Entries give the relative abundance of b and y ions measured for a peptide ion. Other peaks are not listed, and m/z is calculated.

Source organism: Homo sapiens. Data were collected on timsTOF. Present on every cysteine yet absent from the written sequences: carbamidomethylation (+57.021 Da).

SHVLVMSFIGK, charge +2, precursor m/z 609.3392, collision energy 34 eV
437.251 ... 100 b4
324.167 ... 56 b3
894.512 ... 43 y8
551.319 ... 38 y5
682.359 ... 25 y6
536.319 ... 22 b5
754.392 ... 22 b7
781.428 ... 22 y7
901.460 ... 22 b8
667.360 ... 21 b6
993.580 ... 13 y9

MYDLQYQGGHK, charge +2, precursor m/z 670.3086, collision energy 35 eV
410.138 ... 100 b3
341.193 ... 98 y3
930.479 ... 96 y8
651.281 ... 88 b5
523.222 ... 82 b4
526.273 ... 76 y5
689.337 ... 66 y6
398.215 ... 52 y4
817.395 ... 52 y7
1045.506 ... 40 y9
1208.569 ... 16 y10

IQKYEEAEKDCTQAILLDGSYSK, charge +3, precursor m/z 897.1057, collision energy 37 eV
862.430 ... 100 b7
748.340 ... 63 b12++
1160.536 ... 56 y20++
847.888 ... 54 b14++
541.262 ... 47 y5
1224.584 ... 40 y21++
1079.004 ... 40 y19++
812.370 ... 37 b13++
656.289 ... 33 y6
769.373 ... 31 y7
791.393 ... 29 b6
370.245 ... 26 b3
496.240 ... 25 b8++
904.430 ... 23 b15++
882.457 ... 12 y8
1066.578 ... 5 y10

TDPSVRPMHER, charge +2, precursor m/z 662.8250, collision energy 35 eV
304.162 ... 100 y2
441.220 ... 80 y3
1150.531 ... 64 b10
656.336 ... 54 b6
669.314 ... 53 y5
884.429 ... 34 b8
825.415 ... 26 y6

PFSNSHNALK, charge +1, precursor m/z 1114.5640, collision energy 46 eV
870.443 ... 100 y8
783.411 ... 94 y7
784.337 ... 84 b7
582.336 ... 75 y5
968.458 ... 72 b9
670.294 ... 49 b6
855.374 ... 44 b8

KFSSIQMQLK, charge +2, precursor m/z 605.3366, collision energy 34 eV
934.503 ... 100 y8
1081.571 ... 97 y9
519.296 ... 90 y4
563.319 ... 75 b5
276.171 ... 55 b2
450.235 ... 40 b4
1063.560 ... 39 b9
822.418 ... 31 b7
691.377 ... 29 b6
950.476 ... 28 b8
760.439 ... 23 y6
647.354 ... 20 y5
388.255 ... 8 y3
847.471 ... 7 y7

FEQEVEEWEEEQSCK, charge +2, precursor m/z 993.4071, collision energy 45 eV
1581.637 ... 100 y12
633.288 ... 86 b5
762.330 ... 71 b6
891.373 ... 71 b7
394.175 ... 62 y3
277.118 ... 62 b2
909.362 ... 62 y7
534.219 ... 54 b4
1353.526 ... 50 y10
405.177 ... 47 b3
522.234 ... 47 y4
651.277 ... 39 y5
780.319 ... 39 y6
1224.484 ... 39 y9
1095.441 ... 21 y8
1335.538 ... 17 b10
1077.452 ... 9 b8